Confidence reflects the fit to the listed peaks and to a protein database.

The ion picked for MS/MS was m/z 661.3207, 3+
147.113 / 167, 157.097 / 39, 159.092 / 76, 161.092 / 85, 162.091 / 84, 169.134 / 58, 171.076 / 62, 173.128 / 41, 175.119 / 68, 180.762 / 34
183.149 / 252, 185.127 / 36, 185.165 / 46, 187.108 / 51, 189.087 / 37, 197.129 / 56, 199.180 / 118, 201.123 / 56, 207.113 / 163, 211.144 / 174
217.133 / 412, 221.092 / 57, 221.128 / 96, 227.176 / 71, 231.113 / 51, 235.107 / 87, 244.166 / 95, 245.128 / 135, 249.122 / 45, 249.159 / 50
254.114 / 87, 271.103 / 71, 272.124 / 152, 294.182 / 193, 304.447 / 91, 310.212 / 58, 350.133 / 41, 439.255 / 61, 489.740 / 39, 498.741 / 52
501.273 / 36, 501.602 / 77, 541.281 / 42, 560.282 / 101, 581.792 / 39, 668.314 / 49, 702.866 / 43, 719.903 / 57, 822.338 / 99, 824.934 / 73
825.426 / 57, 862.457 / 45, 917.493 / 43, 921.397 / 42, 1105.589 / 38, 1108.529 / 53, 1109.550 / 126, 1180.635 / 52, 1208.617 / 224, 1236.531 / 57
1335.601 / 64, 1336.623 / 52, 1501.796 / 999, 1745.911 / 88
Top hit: TSTFPIVESVVHEGDLHD (prob. 0.85)
Modifications: none
Molecular formula: C87H132N22O31
Theoretical neutral mass: 1980.9429 Da
Error: -1.3 ppm
Backbone bonds with an ion: 6 of 17
Protein: Protein AHNAK2 (AHNAK2, Q8IVF2)
Residues: 4662-4679
Taxon: Homo sapiens
Measured neutral mass: 1980.940 Da
Specificity: one end was not made by the enzyme
Residues the ladder does not order: T1-S2, T3-I6, E8-V10, H12-L16, H17-D18
Marked peaks: 161.092 [a(2)]; 171.076 [b(2)-H2O]; 189.087 [b(2)]; 271.103 [y(2)]; 272.124 [b(3)-H2O]; 668.314 [y(12)++]; 822.338 [y(7)]; 921.397 [y(8)]; 1236.531 [y(11)]; 1335.601 [y(12)]

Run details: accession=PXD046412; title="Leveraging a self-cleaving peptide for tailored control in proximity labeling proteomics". Organism(s): Homo sapiens. Sample details: material: cells; extract: streptavidin pull-down of biotinylated proteins. Digestion: trypsin. MS/MS acquired on Q Exactive HF. Fragment peaks have been charge-reduced to 1+ wherever their charge could be determined.